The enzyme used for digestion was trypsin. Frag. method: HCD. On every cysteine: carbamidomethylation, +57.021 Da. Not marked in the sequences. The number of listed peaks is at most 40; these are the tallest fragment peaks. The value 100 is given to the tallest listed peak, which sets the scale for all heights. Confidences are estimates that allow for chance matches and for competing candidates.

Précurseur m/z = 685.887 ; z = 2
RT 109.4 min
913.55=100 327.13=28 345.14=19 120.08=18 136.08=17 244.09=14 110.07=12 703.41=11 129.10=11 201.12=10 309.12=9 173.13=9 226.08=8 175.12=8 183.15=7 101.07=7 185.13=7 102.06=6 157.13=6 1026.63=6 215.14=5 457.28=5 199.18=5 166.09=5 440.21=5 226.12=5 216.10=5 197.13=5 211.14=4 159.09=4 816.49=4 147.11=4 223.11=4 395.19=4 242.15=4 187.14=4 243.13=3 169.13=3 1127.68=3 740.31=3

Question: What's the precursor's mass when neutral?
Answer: Take the m/z, subtract 1.00728, multiply what remains by 2, and you get 1369.759 Da.

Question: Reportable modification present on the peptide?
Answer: Yes, record acetylation on the N-terminus.

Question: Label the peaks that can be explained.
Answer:
- y8, 913.55
- b3-18, 327.13
- b3, 345.14
- b2, 244.09
- y6, 703.41
- internal-IS, 201.12
- internal-IS-28, 173.13
- b2-18, 226.08
- y1, 175.12
- internal-LP-28, 183.15
- imm(Q), 101.07
- a1, 102.06
- y9, 1026.63
- internal-TL, 215.14
- y8^2+, 457.28
- b4-18, 440.21
- a2, 216.10
- internal-TL-18, 197.13
- internal-LP, 211.14
- y7, 816.49
- internal-LQ, 242.15
- internal-TL-28, 187.14
- y10, 1127.68

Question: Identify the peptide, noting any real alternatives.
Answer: [Acetyl]-SNTLPISLQSIR [secure, 99%]

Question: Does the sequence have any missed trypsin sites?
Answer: There are none.

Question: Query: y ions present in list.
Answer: y1, y6, y7, y8, y9 and y10.